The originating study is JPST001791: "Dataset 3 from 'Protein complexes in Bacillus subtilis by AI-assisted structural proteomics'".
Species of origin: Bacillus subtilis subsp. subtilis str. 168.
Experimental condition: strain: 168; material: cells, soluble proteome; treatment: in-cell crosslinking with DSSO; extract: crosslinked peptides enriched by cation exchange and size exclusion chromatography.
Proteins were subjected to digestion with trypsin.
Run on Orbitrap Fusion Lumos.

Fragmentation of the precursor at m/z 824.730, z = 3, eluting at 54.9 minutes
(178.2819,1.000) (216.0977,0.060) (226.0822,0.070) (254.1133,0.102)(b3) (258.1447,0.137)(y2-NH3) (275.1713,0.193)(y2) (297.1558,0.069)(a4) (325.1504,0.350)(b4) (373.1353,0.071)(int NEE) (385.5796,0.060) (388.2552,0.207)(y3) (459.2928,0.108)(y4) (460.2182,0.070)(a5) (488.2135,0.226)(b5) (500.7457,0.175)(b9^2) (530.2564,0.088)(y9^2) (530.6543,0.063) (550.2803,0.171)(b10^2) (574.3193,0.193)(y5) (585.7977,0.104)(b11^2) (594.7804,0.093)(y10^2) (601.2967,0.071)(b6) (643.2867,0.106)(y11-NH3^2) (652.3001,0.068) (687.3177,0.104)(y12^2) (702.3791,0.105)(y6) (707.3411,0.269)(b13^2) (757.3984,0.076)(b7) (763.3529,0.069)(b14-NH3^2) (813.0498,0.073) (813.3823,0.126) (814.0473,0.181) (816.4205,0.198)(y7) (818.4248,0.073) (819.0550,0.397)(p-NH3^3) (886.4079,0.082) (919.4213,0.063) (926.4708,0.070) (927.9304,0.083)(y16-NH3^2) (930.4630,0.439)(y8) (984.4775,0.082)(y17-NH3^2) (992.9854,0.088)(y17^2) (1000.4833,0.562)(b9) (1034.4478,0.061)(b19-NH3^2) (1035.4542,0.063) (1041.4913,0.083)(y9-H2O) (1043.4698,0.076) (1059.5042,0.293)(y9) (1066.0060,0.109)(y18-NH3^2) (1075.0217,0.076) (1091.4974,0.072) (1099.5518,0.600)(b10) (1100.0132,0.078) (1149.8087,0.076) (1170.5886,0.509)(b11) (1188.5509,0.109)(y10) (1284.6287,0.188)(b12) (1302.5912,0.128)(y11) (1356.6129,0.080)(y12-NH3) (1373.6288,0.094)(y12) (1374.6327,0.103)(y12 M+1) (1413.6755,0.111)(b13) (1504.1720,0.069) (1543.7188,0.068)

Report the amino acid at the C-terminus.
Lysine, symbol K.

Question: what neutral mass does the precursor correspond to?
The m/z less the proton mass (1.00728), all multiplied by 3, is 2471.168 Da.

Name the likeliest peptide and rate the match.
[Gln->pyro-Glu]-QAAAYIRNEVANEENNQDALQK
Probability: 99%

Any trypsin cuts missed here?
Yes: after R7 (1 in all).